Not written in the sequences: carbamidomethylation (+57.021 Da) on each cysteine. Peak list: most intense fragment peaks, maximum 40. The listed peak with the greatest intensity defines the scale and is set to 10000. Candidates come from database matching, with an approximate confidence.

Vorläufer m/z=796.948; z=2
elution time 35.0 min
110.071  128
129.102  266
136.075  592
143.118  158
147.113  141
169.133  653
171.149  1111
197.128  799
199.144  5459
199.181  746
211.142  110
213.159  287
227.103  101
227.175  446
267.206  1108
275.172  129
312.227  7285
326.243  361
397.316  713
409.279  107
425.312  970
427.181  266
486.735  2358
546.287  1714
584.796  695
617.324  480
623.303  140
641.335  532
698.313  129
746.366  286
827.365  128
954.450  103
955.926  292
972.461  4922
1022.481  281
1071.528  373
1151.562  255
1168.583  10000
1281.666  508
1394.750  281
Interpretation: VVIIPVPEEAPSSQK
Probability: 0.99
Mods: none; Calculated monoisotopic mass: 1591.8821 Da; Share of listed intensity explained: 94%; Source protein: SUEL-type lectin domain-containing protein (NEZAVI_LOCUS14678, A0A9P0HR81); Protein positions: 847-861; Protein's organism: Nezara viridula; Measured neutral mass: 1591.881 Da; Order not fixed by the main ion series: P7-E8, P11-S13
Peak annotations: 147.11 is y1 | 275.17 is y2 | 546.29 is y5 | 617.32 is y6 | 746.37 is y7 | 972.46 is y9 | 486.74 is y9^2 | 1071.53 is y10 | 1168.58 is y11 | 584.80 is y11^2 | 1281.67 is y12 | 641.34 is y12^2 | 1394.75 is y13 | 199.14 is b2 | 312.23 is b3 | 425.31 is b4 | 129.10 is y1-H2O | 954.45 is y9-H2O | 1151.56 is y11-NH3 | 171.15 is a2 | 397.32 is a4 | 169.13 is internal PV-CO | 197.13 is internal PV | 199.18 is internal II-CO | 211.14 is internal IP | 213.16 is internal VI | 227.10 is internal PE | 227.18 is internal II | 326.24 is internal VII | 427.18 is internal PEEA | 623.30 is internal PVPEEA

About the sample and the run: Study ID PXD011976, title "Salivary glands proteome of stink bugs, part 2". The material is from Nezara viridula. Recorded for this sample: material: salivary glands; sex and stage: mature female; extract: soluble protein extract, trypsin digest. Proteolysis was carried out with trypsin. The instrument in this experiment was Q Exactive Plus.